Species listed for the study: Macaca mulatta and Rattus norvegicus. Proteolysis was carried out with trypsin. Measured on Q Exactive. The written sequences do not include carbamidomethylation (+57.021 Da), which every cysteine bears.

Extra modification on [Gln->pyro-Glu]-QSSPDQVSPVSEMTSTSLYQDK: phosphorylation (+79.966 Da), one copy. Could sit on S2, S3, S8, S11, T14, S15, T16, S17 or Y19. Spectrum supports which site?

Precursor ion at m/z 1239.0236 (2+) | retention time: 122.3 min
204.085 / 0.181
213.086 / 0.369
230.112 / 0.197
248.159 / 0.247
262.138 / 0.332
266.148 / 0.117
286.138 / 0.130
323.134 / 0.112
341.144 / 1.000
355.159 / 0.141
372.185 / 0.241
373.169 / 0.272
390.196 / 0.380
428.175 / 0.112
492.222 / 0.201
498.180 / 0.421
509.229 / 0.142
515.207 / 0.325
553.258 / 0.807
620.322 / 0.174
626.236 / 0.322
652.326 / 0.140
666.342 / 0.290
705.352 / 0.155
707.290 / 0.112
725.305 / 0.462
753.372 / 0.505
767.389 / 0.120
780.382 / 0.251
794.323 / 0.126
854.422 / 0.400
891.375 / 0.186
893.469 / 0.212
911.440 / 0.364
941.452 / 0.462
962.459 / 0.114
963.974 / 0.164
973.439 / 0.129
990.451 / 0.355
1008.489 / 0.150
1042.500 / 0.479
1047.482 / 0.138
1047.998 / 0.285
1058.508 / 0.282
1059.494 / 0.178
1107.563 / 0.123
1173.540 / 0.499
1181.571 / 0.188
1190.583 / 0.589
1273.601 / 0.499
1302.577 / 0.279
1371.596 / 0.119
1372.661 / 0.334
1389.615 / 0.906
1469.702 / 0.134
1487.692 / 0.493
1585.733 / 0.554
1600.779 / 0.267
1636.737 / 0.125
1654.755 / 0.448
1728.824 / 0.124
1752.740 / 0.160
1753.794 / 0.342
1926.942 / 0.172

With the modification at S8, the peptide reads [Gln->pyro-Glu]-QSSPDQVS[Phospho]PVSEMTSTSLYQDK. A fit to y12 at 1389.615 and y14 at 1585.733 is obtained with S8 and not with S11. Compatible with b5 at 498.180, b6 at 626.236 and b7 at 725.305: S8. Not compatible: S3. The observation of b5 at 498.180, b6 at 626.236 and b7 at 725.305 is consistent with S8 and inconsistent with S2.

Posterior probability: 99%
Annotation: {"internal PD": 213.086, "y2": 262.138, "internal PDQ": 341.144, "y3-H2O": 372.185, "y3-NH3": 373.169, "y3": 390.196, "internal SPDQ": 428.175, "b5": 498.180, "y4": 553.258, "b6": 626.236, "y5": 666.342, "b7-H2O": 707.290, "b7": 725.305, "y6": 753.372, "b8-H3PO4": 794.323, "y7": 854.422, "b9-H3PO4": 891.375, "y8": 941.452, "y9": 1042.500, "y19-H3PO4^2": 1047.482, "y10": 1173.540, "y11": 1302.577, "y12-H2O": 1371.596, "y12": 1389.615, "y14": 1585.733, "y15-H3PO4": 1654.755, "y15": 1752.740}